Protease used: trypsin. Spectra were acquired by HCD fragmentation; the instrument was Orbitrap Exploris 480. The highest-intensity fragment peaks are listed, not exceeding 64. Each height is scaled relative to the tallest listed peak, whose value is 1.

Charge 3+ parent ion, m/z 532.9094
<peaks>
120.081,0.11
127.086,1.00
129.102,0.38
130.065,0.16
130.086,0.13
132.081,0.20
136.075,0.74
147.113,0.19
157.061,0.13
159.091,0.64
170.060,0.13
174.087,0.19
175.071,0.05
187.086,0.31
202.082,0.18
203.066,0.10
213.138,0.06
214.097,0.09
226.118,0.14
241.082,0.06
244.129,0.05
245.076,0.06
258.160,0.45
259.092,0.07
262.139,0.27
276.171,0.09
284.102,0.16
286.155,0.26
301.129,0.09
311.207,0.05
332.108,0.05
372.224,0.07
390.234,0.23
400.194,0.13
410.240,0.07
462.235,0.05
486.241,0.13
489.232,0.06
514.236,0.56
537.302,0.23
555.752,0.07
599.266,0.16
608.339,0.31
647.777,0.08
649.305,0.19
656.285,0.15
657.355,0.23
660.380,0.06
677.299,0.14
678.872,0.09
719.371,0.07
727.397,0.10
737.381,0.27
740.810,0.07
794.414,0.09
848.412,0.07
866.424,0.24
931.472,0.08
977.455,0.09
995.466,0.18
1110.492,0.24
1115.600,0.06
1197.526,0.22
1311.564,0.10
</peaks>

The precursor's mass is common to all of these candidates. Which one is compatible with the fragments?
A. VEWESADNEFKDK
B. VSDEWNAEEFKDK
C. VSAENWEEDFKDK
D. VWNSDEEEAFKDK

Option D, VWNSDEEEAFKDK.

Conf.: very strong
Fragment ions: {"y1": 147.11, "y2": 262.14, "y3": 390.23, "y4": 537.30, "y5": 608.34, "y6": 737.38, "y7": 866.42, "y8": 995.47, "y9": 1110.49, "y9²⁺": 555.75, "y10": 1197.53, "y10²⁺": 599.27, "y11": 1311.56, "y11²⁺": 656.29, "b2": 286.16, "b3": 400.19, "y1-H2O": 129.10, "y1-NH3": 130.09, "y2-H2O": 244.13, "y3-H2O": 372.22, "y6-H2O": 719.37, "y7-H2O": 848.41, "y8-H2O": 977.46, "y8-H2O²⁺": 489.23, "y11-NH3²⁺": 647.78, "y12-NH3²⁺": 740.81, "a2": 258.16, "int. NS-CO": 174.09, "int. SD-CO": 175.07, "int. NS": 202.08, "int. SD": 203.07, "int. EE-H2O": 241.08, "int. DE": 245.08, "int. EE": 259.09, "int. FK": 276.17, "int. WN": 301.13, "int. SDE": 332.11, "int. AFKD": 462.24, "F immonium": 120.08, "W immonium": 159.09}
Further peaks fit a co-eluting peptide: RDQNYPGAIAIHHPNVAEK, 4+, precursor 533.28. Ions: b4 514.24, y6 657.36, b5 677.30, y7 794.41, y8 931.47, y10 1115.60